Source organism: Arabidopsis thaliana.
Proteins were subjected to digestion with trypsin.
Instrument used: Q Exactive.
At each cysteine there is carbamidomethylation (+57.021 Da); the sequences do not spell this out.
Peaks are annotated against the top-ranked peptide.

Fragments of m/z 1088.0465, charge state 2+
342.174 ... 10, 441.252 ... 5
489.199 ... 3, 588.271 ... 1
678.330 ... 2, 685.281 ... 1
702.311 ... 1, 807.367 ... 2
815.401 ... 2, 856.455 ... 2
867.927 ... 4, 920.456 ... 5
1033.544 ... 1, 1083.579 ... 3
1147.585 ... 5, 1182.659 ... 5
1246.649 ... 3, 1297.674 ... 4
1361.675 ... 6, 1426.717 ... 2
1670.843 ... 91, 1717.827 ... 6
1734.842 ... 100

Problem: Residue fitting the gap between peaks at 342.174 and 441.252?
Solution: The two peaks differ by 99.078; this matches valine (V), residue mass 99.068.

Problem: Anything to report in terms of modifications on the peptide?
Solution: Yes, the peptide is modified: oxidation on M16.

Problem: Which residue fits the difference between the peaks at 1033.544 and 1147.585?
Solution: A gap of 114.041 fits asparagine (N), residue mass 114.043.

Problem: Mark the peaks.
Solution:
  342.174 b(3)
  441.252 b(4)
  489.199 internal PFED
  588.271 internal PFEDV
  678.330 y(5)
  702.311 internal PFEDVN
  807.367 y(6)
  856.455 y(7)-CH4SO
  867.927 y(14) 2+
  920.456 y(7)
  1033.544 y(8)
  1083.579 y(9)-CH4SO
  1147.585 y(9)
  1182.659 y(10)-CH4SO
  1246.649 y(10)
  1297.674 y(11)-CH4SO
  1361.675 y(11)
  1426.717 y(12)-CH4SO
  1670.843 y(14)-CH4SO
  1717.827 y(14)-NH3
  1734.842 y(14)

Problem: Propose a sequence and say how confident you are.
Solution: NLNVPFEDVNILENEM(ox)LR
Match probability: 99%
Other possibilities: -

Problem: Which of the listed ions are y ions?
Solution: y5, y6, y7, y8, y9, y10, y11 and y14.

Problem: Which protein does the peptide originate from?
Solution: Monothiol glutaredoxin-S14, chloroplastic (GRXS14, Q84Y95), residues 109 to 126; the same sequence is also encoded elsewhere (other genes: 2).

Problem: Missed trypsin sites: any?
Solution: None present.